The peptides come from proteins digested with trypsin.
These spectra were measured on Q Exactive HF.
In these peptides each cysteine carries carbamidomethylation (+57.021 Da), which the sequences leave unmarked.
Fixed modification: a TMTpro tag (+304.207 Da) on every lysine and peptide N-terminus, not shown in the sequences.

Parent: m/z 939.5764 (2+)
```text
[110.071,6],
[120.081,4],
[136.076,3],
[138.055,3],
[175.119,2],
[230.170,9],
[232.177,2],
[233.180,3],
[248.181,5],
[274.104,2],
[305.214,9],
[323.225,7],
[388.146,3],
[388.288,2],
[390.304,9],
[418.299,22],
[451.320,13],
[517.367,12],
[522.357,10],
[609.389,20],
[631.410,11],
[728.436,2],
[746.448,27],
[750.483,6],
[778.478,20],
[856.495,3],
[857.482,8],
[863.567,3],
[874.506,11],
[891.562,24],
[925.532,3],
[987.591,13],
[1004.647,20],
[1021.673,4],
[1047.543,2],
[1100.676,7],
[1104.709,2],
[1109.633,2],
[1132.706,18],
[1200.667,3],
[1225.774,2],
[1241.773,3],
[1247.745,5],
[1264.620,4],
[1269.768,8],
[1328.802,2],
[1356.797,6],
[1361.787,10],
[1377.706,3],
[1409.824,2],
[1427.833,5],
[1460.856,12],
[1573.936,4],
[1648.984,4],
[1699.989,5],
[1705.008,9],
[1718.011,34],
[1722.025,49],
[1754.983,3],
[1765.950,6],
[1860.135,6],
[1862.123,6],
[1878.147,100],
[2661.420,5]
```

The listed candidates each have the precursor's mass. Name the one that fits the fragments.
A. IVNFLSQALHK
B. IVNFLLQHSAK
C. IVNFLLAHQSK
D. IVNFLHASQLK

The answer is IVNFLLQHSAK, option B. Count of matched b and y ions: 12 for A, 20 for B, 14 for C and 12 for D.

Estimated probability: 99%
Identified fragments: Imm-H 110.071, Imm-F 120.081, whole tag 305.214, a1 390.304, b1 418.299, y1 451.320, b2 517.367, y2 522.357, y3 609.389, b3 631.410, y4-H2O 728.436, y4 746.448, a4 750.483, b4 778.478, y5-H2O 856.495, y5-NH3 857.482, a5 863.567, y5 874.506, b5 891.562, y6 987.591, b6 1004.647, y7 1100.676, a7 1104.709, b7 1132.706, a8 1241.773, y8 1247.745, b8 1269.768, a9 1328.802, b9 1356.797, y9 1361.787, b10-H2O 1409.824, b10 1427.833, y10 1460.856, prec 1878.147